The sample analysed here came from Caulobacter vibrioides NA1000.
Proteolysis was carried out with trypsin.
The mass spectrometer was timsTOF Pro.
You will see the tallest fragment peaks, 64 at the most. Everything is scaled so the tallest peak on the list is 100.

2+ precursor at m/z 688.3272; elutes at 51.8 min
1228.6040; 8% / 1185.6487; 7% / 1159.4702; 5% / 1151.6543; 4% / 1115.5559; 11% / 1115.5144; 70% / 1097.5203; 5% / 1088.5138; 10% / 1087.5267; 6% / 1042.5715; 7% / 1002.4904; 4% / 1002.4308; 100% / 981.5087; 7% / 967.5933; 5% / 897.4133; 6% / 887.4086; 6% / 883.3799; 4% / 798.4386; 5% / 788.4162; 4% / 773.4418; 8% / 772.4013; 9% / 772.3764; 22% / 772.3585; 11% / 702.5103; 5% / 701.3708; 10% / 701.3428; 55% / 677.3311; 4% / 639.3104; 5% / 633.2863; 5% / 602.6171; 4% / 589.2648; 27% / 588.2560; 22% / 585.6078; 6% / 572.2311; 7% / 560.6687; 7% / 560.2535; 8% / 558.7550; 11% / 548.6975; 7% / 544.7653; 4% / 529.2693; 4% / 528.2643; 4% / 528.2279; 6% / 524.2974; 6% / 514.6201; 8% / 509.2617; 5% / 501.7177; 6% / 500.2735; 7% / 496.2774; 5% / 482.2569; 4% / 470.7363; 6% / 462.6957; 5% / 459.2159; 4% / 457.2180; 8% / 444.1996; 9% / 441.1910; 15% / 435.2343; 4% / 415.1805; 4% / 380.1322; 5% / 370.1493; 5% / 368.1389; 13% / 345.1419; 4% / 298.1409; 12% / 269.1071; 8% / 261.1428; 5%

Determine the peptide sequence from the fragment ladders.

The precursor appears at m/z 688.3272 with charge 2+; its neutral mass is 1374.640 Da.

b series from the N-terminal end, starting value H+ (1.007):
b? 370.1493: +369.1420 = a gap (residues unknown)
b? 441.1910: +71.0417 = A
b? 588.2560: +147.0650 = F
b? 701.3428: +113.0868 = L/I
b? 772.3764: +71.0336 = A
b? 887.4086: +115.0322 = D
b? 1002.4308: +115.0222 = D
b? 1115.5144: +113.0836 = L/I
b? 1228.6040: +113.0896 = L/I
Remaining mass between the last b ion and MH+ - H2O: 129.03 = E

These singly charged ions give only part of the sequence: {369.1420}AFLADDLLE. I and L are not distinguished.

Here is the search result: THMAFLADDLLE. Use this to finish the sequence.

369.1420 Da is THM, whose residues add up to 369.147.
Calculated mass 1374.649 Da; observed 1374.640 Da.

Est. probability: 0.99
What each peak is: [(261.1428, "y2"), (370.1493, "b3"), (441.1910, "b4"), (588.2560, "b5"), (701.3428, "b6"), (772.3764, "b7"), (887.4086, "b8"), (444.1996, "b8^2"), (1002.4308, "b9"), (501.7177, "b9^2"), (1115.5144, "b10"), (1228.6040, "b11"), (1097.5203, "b10-H2O"), (1087.5267, "a10"), (269.1071, "HM internal"), (415.1805, "LADD internal")]